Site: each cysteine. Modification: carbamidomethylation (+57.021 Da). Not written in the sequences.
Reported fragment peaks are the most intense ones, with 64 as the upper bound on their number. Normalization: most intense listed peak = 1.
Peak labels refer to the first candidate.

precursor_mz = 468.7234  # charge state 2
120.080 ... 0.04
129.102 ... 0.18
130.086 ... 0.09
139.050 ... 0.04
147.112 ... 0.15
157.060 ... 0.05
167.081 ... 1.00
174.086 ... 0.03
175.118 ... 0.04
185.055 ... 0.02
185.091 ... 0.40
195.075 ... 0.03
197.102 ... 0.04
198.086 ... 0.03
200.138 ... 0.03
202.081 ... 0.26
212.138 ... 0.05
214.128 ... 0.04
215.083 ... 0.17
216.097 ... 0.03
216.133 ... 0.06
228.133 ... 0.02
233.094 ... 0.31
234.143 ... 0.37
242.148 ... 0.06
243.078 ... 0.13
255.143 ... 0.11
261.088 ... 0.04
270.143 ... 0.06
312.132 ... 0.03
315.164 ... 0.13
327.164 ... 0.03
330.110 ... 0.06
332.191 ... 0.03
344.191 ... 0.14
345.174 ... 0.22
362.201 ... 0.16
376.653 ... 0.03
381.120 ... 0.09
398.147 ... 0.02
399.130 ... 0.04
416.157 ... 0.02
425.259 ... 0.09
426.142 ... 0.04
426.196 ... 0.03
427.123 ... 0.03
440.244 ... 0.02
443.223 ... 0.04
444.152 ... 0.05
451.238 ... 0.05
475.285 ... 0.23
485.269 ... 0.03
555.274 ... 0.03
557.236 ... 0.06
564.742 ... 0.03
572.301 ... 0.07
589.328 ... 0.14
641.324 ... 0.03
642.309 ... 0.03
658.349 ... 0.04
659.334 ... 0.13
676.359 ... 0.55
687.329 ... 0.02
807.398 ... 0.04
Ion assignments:
mz,ion
676.36,y6+
234.14,y2+
233.09,a2+
202.08,internal-SN
475.29,y4+
345.17,y3-NH3+
129.10,y1-H2O+
362.20,y3+
147.11,y1+
344.19,y3-H2O+
589.33,y5+
315.16,internal-SNL
659.33,y6-NH3+
243.08,b2-H2O+
130.09,y1-NH3+
572.30,y5-NH3+
216.13,y2-H2O+
557.24,b5-H2O+
330.11,b3-H2O+
242.15,internal-LQ
444.15,b4-H2O+
807.40,y7+
658.35,y6-H2O+
261.09,b2+
443.22,internal-SNLQ
216.10,internal-QS
200.14,internal-NL-CO
174.09,internal-SN-CO
198.09,internal-QS-H2O
228.13,internal-NL
Best hit: EMSNLQSK [confident, 99%]
Calculated mass: 935.4382 Da
Mass error: -6.4 ppm
Cleavages seen: 7 of 7

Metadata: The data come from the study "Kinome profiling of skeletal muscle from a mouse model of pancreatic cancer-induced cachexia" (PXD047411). Source organism: Mus musculus. Conditions of this sample: strain: C57BL/6J; material: quadriceps muscle; extract: multiplexed kinase inhibitor bead enrichment. Enzyme: trypsin. Precursors were fragmented using HCD; instrument: Q Exactive HF.